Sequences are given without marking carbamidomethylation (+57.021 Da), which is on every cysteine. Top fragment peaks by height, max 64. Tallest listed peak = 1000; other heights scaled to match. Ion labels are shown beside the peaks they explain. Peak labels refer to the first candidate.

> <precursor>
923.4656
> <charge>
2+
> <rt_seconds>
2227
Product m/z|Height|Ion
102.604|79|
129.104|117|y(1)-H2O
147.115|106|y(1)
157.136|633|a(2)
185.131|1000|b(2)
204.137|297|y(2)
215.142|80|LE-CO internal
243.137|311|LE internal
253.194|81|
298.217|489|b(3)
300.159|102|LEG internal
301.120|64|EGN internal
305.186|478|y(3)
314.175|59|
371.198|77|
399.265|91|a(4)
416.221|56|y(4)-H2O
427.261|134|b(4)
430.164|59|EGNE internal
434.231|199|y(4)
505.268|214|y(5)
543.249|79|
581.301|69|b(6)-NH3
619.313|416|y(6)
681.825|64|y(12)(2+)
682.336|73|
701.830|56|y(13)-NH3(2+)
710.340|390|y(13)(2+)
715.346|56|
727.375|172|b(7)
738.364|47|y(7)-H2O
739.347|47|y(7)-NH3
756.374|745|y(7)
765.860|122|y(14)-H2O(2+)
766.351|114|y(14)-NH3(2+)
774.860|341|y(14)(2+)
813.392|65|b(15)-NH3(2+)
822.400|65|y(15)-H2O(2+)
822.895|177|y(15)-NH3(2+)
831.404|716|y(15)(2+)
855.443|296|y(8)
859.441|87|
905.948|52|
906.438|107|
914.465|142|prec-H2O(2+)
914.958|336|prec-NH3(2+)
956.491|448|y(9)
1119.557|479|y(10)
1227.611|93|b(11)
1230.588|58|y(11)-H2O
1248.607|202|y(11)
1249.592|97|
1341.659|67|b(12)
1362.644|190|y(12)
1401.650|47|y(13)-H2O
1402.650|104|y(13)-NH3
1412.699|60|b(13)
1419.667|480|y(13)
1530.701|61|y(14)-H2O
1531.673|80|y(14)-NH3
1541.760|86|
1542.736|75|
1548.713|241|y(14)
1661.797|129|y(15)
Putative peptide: AILEGNEYTVHNAETGK
Conf.: very strong, 99%
Modified residues: none
Precursor mass error: +14.2 ppm
Backbone bonds with an ion: 15 of 16
Observed mass: 1844.917 Da
Residues whose order the peaks leave open: A1-I2

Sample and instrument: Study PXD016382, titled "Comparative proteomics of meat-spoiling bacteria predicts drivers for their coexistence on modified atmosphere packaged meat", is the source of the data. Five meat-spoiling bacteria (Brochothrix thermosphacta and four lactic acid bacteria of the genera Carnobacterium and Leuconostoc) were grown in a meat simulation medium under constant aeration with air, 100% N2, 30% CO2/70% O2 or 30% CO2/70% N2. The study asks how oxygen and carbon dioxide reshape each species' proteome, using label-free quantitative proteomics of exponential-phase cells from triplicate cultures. Sample conditions: material: bacterial cells; medium: meat simulation medium; time: exponential growth phase. For digestion, trypsin was used. MS/MS on Q Exactive HF-X, fragmentation by HCD.